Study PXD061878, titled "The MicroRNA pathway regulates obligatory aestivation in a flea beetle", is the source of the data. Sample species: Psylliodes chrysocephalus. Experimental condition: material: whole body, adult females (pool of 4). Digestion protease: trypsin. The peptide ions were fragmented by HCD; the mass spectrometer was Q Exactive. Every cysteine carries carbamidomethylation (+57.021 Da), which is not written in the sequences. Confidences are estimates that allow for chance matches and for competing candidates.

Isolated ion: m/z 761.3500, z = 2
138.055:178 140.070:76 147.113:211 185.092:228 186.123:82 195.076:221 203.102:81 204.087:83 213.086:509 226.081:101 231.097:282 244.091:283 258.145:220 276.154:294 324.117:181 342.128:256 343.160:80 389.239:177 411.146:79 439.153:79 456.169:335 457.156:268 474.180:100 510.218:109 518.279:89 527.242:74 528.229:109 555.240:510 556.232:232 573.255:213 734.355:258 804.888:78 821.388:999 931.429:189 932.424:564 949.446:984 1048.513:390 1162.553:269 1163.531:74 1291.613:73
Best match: ETENVQSSEEIEK [near certain]
PTMs: none; Theoretical neutral mass: 1520.6842 Da; Precursor mass error: +0.8 ppm; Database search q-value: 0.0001; Protein match: Spectrin alpha chain (PSYICH_LOCUS6512, A0A9P0G8J2); Organism: Psylliodes chrysocephalus
Marked peaks:
y7: 821.388
y8: 949.446
y8-NH3: 932.424
b5-H2O: 555.240
b2-H2O: 213.086
y9: 1048.513
b4-H2O: 456.169
y2: 276.154
EN internal: 244.091
b2: 231.097
y10: 1162.553
b4-NH3: 457.156
y6: 734.355
b3-H2O: 342.128
y2-H2O: 258.145
b5: 573.255
y1: 147.113
y8-H2O: 931.429
y3: 389.239
EN-H2O internal: 226.081
b4: 474.180
y4: 518.279
a2: 203.102
ENV internal: 343.160
y11: 1291.613